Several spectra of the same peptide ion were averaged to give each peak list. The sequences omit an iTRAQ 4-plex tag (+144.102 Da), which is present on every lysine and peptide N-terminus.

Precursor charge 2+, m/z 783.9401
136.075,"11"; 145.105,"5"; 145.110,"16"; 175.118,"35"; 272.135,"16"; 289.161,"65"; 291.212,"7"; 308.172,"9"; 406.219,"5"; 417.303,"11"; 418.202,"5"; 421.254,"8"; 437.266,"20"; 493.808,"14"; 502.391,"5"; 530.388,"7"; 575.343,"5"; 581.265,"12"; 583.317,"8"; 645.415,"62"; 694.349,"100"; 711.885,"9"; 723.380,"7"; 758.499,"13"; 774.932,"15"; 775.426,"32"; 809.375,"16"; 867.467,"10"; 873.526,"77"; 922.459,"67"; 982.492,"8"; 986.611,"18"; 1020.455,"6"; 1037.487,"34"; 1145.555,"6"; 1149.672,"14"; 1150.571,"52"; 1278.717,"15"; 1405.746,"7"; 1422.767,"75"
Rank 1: KLDLDLYENR 99%
Modifications: only the fixed ones
Formula: C64[13C]6H115N17[15N]2O21
Theoretical neutral mass: 1565.8657 Da
Matched intensity: 82%
Order not shown by the fragments: none
Explained peaks:
136.075,imm. Y
145.110,whole tag
175.118,y1
272.135,y2-NH3
289.161,y2
417.303,b1
418.202,y3
437.266,b5++
493.808,b6++
502.391,a2
530.388,b2
575.343,b7++
581.265,y4
645.415,b3
694.349,y5
758.499,b4
774.932,prec-H2O++
775.426,prec-NH3++
809.375,y6
873.526,b5
922.459,y7
986.611,b6
1020.455,y8-NH3
1037.487,y8
1149.672,b7
1150.571,y9
1278.717,b8

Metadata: The biological source of the sample is Plasmodium falciparum. These are HCD spectra.